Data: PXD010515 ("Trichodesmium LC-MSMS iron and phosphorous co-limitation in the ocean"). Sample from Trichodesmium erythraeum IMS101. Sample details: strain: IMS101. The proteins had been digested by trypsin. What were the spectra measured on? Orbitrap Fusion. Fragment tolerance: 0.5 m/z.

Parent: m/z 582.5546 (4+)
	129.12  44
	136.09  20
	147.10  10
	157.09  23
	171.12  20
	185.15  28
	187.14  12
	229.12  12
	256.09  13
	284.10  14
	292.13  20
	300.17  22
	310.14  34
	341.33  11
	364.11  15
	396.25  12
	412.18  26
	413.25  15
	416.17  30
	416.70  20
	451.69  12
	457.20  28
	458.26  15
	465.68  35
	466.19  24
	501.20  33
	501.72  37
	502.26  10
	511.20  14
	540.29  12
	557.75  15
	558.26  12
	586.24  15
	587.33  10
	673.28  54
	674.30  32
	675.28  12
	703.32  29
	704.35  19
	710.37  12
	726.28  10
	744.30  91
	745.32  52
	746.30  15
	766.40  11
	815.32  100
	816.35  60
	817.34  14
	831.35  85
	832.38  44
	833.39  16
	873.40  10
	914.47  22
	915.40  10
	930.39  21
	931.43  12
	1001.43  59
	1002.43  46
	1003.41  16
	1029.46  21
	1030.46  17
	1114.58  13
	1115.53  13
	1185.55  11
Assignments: 147.10: y1; 310.14: y2; 457.20: y3; 229.12: y3++; 586.24: y4; 673.28: y5; 744.30: y6; 815.32: y7; 914.47: y8; 1029.46: y9; 129.12: b2; 292.13: b3; 703.32: b7; 831.35: b8; 416.17: b8++; 930.39: b9; 465.68: b9++; 1001.43: b10; 501.72: b10++; 1114.58: b11; 557.75: b11++; 1185.55: b12; 726.28: y6-H2O; 136.09: imm Y; 745.32: y6 13C; 816.35: y7 13C; 832.38: b8 13C; 915.40: y8 13C; 931.43: b9 13C; 1002.43: b10 13C; 1030.46: y9 13C
Peptide matches:
1. AGYKPGEQVALALDVAASEFYK: high
Molecular formula: C107H163N25O33
Precursor error: +2.1 ppm
Intensity explained: 66%
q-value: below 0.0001
From protein: Enolase (eno, Q110V4)
Protein positions: 230-251
Organism: Trichodesmium erythraeum